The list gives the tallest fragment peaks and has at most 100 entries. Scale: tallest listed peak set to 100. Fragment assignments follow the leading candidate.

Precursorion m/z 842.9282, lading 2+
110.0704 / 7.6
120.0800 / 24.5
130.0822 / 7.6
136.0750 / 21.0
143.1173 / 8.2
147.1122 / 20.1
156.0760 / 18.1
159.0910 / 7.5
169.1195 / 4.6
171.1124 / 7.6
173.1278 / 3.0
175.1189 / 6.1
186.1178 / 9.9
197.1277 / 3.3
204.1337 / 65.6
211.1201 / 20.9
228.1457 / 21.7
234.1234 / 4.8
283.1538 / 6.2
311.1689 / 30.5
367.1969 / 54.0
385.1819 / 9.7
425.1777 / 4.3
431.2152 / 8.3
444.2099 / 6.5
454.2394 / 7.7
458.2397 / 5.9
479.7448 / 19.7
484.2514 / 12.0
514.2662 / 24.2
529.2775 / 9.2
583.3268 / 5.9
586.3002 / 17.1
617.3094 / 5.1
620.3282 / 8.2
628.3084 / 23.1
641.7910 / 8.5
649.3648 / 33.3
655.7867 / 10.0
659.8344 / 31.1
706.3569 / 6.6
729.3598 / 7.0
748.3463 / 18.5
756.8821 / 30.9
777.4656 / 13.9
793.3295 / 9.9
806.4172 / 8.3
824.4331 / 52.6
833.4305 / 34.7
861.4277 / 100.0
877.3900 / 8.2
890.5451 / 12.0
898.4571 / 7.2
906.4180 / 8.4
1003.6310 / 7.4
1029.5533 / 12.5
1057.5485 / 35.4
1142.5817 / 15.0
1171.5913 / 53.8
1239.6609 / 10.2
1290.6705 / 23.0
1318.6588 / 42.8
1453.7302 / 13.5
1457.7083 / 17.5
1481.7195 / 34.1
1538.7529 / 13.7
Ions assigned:
147.11 → y1 +K
204.13 → y2 +G
367.20 → y3 +Y
514.27 → y4 +F
628.31 → y5 +N
824.43 → y7 +PV
1457.71 → y12
729.36 → y12++
228.15 → b2 +AR
454.24 → b4 +PE
617.31 → b5 +Y
748.35 → b6 +M
861.43 → b7 +L
431.22 → b7++
479.74 → b8++ +P
1057.55 → b9 +V
529.28 → b9++
1171.59 → b10 +N
586.30 → b10++
1318.66 → b11 +F
659.83 → b11++
1481.72 → b12 +Y
1538.75 → b13 +G
211.12 → b2-NH3
833.43 → a7
1029.55 → a9
1290.67 → a11
1453.73 → a12
197.13 → int PV
311.17 → int PVN
458.24 → int PVNF
120.08 → imm. F
136.08 → imm. Y
ID: ARPEYMLPVNFYGK
Assignment confidence: very high
Modified residues: none; Chemical formula: C79H117N19O20S; Precursor error: -1.5 ppm; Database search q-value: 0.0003; From protein: Alpha-1,4 glucan phosphorylase (HPBE_LOCUS17290, A0A3P8EHV5); Residues: 190-203

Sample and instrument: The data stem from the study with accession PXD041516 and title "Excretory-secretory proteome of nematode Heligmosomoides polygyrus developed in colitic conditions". The origin of the sample is Heligmosomoides polygyrus bakeri. L4 larvae collected 6 days post infection, cultured in vitro by sex; excretory-secretory proteins trypsin digested; LC-MS/MS on LTQ Orbitrap Elite (HCD); Mascot search against NCBInr Nematoda. Experimental condition: material: excretory-secretory products; time: L4 stage (6 days post infection). enzyme=trypsin. Analysis was carried out on LTQ Orbitrap Elite.